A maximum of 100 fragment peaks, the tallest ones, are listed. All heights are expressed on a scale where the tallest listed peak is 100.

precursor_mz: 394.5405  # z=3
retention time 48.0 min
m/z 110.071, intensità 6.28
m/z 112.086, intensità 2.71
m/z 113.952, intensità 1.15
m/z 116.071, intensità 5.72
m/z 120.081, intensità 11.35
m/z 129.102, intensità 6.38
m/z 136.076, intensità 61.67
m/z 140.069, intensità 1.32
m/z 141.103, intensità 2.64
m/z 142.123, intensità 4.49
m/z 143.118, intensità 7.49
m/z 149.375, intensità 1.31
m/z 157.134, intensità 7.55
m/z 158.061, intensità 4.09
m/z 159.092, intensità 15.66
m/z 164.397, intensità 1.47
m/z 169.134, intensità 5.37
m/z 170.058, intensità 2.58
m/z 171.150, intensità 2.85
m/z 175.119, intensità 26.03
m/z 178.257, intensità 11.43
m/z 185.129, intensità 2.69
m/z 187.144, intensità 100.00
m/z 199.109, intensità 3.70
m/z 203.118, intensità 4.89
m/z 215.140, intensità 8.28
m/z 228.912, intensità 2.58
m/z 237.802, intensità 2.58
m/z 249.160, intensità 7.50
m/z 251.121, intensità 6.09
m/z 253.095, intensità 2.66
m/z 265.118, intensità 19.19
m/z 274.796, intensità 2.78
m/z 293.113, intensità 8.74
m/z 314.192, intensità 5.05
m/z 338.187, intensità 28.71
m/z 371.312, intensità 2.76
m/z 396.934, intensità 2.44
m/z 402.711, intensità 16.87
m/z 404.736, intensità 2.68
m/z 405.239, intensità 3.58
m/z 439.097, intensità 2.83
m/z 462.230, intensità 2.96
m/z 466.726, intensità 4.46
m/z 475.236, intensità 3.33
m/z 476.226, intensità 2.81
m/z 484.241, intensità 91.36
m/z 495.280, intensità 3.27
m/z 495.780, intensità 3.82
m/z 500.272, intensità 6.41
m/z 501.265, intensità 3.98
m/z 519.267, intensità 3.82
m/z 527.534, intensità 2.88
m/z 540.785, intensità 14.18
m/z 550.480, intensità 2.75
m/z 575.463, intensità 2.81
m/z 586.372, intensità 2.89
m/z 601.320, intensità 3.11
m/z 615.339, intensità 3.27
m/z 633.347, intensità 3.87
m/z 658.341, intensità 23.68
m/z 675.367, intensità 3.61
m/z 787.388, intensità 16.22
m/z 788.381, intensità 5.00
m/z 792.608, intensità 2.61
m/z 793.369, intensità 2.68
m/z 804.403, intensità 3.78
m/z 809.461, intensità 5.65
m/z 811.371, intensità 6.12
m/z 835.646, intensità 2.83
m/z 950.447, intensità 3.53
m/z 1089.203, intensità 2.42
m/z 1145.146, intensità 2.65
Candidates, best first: {"TLYEGTWRR": "confident"}
PTMs: none; Elemental formula: C53H80N16O15; Matched intensity: 69%; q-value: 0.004; Source protein: Calpain-1 catalytic subunit (CAPN1, P07384); Taxon: Homo sapiens; Order not shown by the fragments: G5-R8
Fragment matches:
mz,ion
112.086,imm R-NH3
136.076,imm Y
159.092,imm W
175.119,y1
187.144,a2
215.140,b2
265.118,internal-YE-CO
293.113,internal-YE
314.192,y2-NH3
338.187,y5++
402.711,y6++
475.236,y7-H2O++
484.241,y7++
500.272,y3-NH3
540.785,y8++
601.320,y4-NH3
658.341,y5-NH3
675.367,y5
787.388,y6-NH3
804.403,y6
950.447,y7-NH3

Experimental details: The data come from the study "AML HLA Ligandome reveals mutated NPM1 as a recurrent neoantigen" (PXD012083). The origin of the sample is Homo sapiens. The peptides under study were measured in the absence of a protease digestion step. Precursors were fragmented using HCD.